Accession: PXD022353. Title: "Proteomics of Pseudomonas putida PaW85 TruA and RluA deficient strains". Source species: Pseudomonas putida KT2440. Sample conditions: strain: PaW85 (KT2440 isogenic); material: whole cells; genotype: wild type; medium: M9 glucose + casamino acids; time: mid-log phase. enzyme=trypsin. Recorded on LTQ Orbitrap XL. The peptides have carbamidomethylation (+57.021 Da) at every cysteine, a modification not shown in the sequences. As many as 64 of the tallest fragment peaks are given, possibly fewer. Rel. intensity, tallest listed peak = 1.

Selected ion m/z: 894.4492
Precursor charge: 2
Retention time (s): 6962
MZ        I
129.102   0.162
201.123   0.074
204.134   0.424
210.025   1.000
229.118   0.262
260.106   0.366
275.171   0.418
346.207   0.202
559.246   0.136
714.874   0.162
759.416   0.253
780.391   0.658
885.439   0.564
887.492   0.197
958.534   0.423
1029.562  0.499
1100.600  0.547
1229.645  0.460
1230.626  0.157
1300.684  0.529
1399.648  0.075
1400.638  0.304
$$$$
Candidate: EVMQAEAAAKAEAAAAAGK (confidence 0.99)
Theoretical neutral mass: 1786.8883 Da
Matched intensity: 77%
Backbone bonds with an ion: 11 of 18
Protein match: Peptidyl-prolyl cis-trans isomerase (fklB-I, Q88Q14)
Protein positions: 67-85
Organism: Pseudomonas putida
Observed mass: 1786.884 Da
Order taken from the database: E1-V2, K10-A15, G18-K19
Marked peaks: y2+ (204.134), y3+ (275.171), y4+ (346.207), y10+ (887.492), y11+ (958.534), y12+ (1029.562), y13+ (1100.600), y14+ (1229.645), y15+ (1300.684), y16++ (714.874), y17++ (780.391), b2+ (229.118), b5+ (559.246), y1-H2O+ (129.102), a2+ (201.123), prec-H2O++ (885.439), int MQ (260.106)